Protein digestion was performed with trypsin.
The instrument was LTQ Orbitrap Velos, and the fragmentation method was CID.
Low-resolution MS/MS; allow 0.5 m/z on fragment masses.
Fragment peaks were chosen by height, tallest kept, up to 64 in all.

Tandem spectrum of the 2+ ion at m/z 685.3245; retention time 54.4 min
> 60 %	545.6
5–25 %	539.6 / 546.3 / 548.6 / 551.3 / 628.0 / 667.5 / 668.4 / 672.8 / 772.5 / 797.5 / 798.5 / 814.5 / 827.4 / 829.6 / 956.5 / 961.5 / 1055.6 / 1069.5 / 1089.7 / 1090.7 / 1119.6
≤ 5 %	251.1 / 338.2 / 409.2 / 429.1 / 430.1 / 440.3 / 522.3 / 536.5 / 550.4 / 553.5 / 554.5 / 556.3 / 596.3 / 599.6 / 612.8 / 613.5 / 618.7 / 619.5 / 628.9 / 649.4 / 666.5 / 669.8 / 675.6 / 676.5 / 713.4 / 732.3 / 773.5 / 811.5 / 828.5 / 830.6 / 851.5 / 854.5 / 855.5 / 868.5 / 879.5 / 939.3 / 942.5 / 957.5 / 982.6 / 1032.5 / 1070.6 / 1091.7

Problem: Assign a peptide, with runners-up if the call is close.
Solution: YSSAFEYLAYR (confidence 0.99)

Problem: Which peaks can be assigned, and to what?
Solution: 522.3 = y(4), 814.5 = y(6), 1119.6 = y(9), 251.1 = b(2), 556.3 = b(5), 797.5 = y(6)-NH3, 551.3 = y(9)-H2O^2, 667.5 = b(6)-H2O or y(5)-H2O, 961.5 = y(7) or b(8), 798.5 = y(6)-NH3 iso1

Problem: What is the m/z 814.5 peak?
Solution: m/z 814.5 = y(6); the last 6 residues (EYLAYR), charge 1+.

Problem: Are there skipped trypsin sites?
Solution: The peptide contains none.

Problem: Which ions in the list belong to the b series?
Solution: b2 and b5.

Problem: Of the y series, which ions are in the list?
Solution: y4, y6 and y9.